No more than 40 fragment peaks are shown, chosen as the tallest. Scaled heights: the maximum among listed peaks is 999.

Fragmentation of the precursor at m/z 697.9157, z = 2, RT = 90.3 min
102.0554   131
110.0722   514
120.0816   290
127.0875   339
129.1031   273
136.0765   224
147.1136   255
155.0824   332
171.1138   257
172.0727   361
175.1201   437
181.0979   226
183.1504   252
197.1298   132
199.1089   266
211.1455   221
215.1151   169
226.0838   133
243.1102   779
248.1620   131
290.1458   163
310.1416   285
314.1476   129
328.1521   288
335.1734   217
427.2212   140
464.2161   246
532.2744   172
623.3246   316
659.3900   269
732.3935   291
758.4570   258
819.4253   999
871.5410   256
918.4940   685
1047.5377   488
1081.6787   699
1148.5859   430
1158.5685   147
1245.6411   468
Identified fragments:
| m/z | ion |
|---|---|
| 243.1102 | b3 |
| 1081.6787 | y11 |
| 175.1201 | y1 |
| 172.0727 | b2 |
| 659.3900 | y7 |
| 758.4570 | y8 |
| 871.5410 | y9 |
| 215.1151 | a3 |
| 226.0838 | b3-17 |
| 314.1476 | b4 |
Putative peptide: NGAAPILVATAVAAR
Confidence: firm, 99%
Elemental formula: C61H107N19O18
Intensity explained: 28%
Cleavages seen: 7 of 14
Protein match: ATP-dependent RNA helicase DED1 (DED1, Q5A4E2)
Position in protein: 491-505
Taxon: Candida albicans
Measured neutral mass: 1393.817 Da

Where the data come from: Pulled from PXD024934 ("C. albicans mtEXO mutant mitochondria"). organism=Candida albicans. The study examines how loss of the main mitochondrial RNA-degrading complex (mtEXO) changes the mitochondrial proteome of Candida albicans. Proteins from mitochondria isolated from mutant and control strains were compared by LC-MS/MS. Sample conditions: material: isolated mitochondria; extract: FASP trypsin digest. The digesting enzyme was trypsin. Acquired on LTQ Orbitrap Elite with HCD.